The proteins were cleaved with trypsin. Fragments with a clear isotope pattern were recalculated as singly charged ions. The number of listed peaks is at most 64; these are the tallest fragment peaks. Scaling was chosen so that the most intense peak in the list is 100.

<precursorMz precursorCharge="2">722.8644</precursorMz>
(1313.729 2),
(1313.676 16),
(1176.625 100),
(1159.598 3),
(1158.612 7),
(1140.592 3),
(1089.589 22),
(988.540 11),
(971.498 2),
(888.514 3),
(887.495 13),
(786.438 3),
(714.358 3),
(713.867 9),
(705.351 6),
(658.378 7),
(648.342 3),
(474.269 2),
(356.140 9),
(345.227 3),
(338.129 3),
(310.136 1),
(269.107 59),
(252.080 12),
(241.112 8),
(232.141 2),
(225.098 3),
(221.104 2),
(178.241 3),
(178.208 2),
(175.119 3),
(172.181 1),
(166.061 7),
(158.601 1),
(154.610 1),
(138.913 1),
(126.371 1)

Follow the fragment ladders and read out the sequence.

Precursor m/z 722.8644 at 2+ works out to 1443.714 Da neutral mass.

In the y series, reading runs from the C-terminus and begins at water plus a proton (19.018):
y1 175.119: +156.101 = R
y2 232.141: +57.022 = G
y3 345.227: +113.086 = L/I
y4 474.269: +129.042 = E
y6 658.378: +184.109 = a gap, perhaps A + L/I
y7 786.438: +128.060 = Q
y8 887.495: +101.057 = T
y9 988.540: +101.045 = T
y10 1089.589: +101.049 = T
y11 1176.625: +87.036 = S
y12 1313.676: +137.051 = H
Mass difference, last y ion to MH+: 131.05 = M

b series, N-terminal residue first, counted from a proton (1.007):
b2 269.107: +268.100 = a gap, perhaps H + M
b3 356.140: +87.033 = S

From these steps alone: MHSTTTQ[184.109 Da]ELGR. L stands for leucine or isoleucine, which have the same mass.

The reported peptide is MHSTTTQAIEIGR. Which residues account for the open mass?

Gap 184.109 -> AI (184.121)
The peptide's calculated mass is 1443.714 Da.

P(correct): 0.99
Fragment assignments: 175.119 = y1, 225.098 = internal-HS, 232.141 = y2, 241.112 = a2, 269.107 = b2, 338.129 = b3-H2O, 345.227 = y3, 356.140 = b3, 474.269 = y4, 648.342 = y12-H2O²⁺, 658.378 = y6, 713.867 = prec-H2O²⁺, 714.358 = prec-NH3²⁺, 786.438 = y7, 887.495 = y8, 988.540 = y9, 1089.589 = y10, 1158.612 = y11-H2O, 1159.598 = y11-NH3, 1176.625 = y11, 1313.676 = y12